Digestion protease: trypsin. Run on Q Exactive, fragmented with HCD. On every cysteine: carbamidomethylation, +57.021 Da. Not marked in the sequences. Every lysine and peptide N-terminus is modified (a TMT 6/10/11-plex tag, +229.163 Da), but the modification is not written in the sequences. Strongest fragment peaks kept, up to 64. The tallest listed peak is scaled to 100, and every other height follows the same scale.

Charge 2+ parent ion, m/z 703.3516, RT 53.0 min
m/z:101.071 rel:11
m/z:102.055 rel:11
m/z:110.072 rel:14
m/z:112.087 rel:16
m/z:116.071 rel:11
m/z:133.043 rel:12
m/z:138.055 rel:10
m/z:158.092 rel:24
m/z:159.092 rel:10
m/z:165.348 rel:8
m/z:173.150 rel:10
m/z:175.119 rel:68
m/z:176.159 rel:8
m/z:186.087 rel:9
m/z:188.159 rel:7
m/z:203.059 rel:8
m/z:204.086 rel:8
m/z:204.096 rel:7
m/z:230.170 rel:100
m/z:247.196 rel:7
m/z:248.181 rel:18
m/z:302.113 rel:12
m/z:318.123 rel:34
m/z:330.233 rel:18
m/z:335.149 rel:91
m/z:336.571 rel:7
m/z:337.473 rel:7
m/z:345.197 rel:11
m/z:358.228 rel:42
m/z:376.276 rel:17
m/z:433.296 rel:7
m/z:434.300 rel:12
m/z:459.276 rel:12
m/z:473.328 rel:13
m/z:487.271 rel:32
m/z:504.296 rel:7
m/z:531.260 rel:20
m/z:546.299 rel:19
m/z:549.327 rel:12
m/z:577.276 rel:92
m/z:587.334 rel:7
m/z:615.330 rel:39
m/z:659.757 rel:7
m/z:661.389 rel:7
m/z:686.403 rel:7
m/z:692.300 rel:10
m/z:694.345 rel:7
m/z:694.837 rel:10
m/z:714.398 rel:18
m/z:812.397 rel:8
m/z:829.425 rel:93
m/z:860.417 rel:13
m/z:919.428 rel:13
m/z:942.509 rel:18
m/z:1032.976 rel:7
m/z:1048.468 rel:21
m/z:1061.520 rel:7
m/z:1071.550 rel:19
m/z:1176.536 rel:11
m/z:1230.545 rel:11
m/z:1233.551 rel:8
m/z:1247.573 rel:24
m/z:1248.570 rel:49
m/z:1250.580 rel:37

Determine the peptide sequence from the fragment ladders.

The precursor ion at m/z 703.3516 carries charge 2+, so its neutral mass is 1404.689 Da.

Beginning at water plus a proton (19.018), read the y ions from the C-terminus:
y1 175.119: +156.101 = R
y2 335.149: +160.030 = C(+57.02)
y4 577.276: +242.127 = possibly E + L/I (order not shown)
y5 692.300: +115.024 = D
y7 919.428: +227.128 = possibly A + R, or L/I + N, or Q + V (order not shown)
y8 1048.468: +129.040 = E
Delta (MH+ - last y): 357.23 = Q with the terminal +229.16

Starting from a proton (1.007), the b series reads from the N-terminus:
b1 358.228: +357.221 = Q with the terminal +229.16
b2 487.271: +129.043 = E
b3 615.330: +128.059 = Q
b4 714.398: +99.068 = V
b5 829.425: +115.027 = D
b6 942.509: +113.084 = L/I
b7 1071.550: +129.041 = E
Step from the last b ion to MH+ less water: 316.14 = possibly C(+57.02) + R (order not shown)

The peptide assignment is QEQVDLECR, for which the calculated mass is 1404.687 Da. The mass differences alone cannot distinguish L from I.

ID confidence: 99%
Explained peaks: Imm-Q 101.071, Imm-E 102.055, Imm-R-NH3 112.087, Imm-C(cam) 133.043, y1-NH3 158.092, y1 175.119, whole tag 230.170, y2-NH3 318.123, a1 330.233, y2 335.149, b1 358.228, a2 459.276, b2 487.271, y4 577.276, a3 587.334, b3 615.330, a4 686.403, y5 692.300, parent-H2O(2+) 694.345, parent-NH3(2+) 694.837, b4 714.398, b5-NH3 812.397, b5 829.425, y7 919.428, b6 942.509, y8 1048.468, b7 1071.550